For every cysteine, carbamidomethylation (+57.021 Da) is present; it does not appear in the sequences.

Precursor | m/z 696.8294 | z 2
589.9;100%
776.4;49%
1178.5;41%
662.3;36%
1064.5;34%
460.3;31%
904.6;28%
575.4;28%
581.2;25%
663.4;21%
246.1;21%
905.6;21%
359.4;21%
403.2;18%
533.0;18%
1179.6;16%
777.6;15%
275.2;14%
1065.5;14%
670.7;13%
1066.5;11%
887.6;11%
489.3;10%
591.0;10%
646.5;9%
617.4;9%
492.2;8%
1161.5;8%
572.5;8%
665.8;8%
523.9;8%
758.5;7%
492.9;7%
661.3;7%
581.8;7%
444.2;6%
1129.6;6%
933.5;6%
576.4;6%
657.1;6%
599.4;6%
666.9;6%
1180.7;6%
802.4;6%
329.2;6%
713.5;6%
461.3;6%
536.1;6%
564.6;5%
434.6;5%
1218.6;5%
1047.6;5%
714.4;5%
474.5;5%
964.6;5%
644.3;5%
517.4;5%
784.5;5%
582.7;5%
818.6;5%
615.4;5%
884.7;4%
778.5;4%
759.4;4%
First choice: TLNCQNSDTLAR
How sure: 99%
Also possible: -
PTMs: only the fixed ones
Monoisotopic mass: 1391.6463 Da
Error: -1.5 ppm
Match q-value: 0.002
From protein: Lysozyme like 4 (LYZL4, A0A8D1GZ77)
Organism: Sus scrofa
Precursor neutral mass: 1391.644 Da
Termini: one end was not made by the enzyme
Order not shown by the fragments: none
Labelled peaks:
246.1 y2
359.4 y3
460.3 y4
575.4 y5
662.3 y6
776.4 y7
904.6 y8
1064.5 y9
533.0 y9++
1178.5 y10
589.9 y10++
646.5 y11++
329.2 b3
489.3 b4
617.4 b5
933.5 b8
1218.6 b11
644.3 y6-H2O
758.5 y7-H2O
1047.6 y9-NH3
1161.5 y10-NH3
599.4 b5-H2O
1129.6 b10-H2O
576.4 y5 isotope
777.6 y7 isotope
905.6 y8 isotope
1065.5 y9 isotope
1179.6 y10 isotope

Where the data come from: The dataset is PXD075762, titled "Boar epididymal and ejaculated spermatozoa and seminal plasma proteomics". Biological source: Sus scrofa domesticus. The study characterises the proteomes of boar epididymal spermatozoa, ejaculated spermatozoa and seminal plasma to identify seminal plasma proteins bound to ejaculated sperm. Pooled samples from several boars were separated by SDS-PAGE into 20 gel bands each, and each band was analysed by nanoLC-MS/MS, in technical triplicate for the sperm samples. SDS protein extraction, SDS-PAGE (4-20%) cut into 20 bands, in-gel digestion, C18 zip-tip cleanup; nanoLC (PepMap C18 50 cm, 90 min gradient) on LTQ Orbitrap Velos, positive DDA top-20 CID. The sample: strain: Pietrain; material: epididymal spermatozoa; health: mature fertile; fraction: gel band 18; extract: SDS extraction, SDS-PAGE in-gel tryptic digest. enzyme=trypsin. MS/MS on LTQ Orbitrap Velos, fragmentation by CID. The fragment scans are low resolution (about ±0.5 m/z).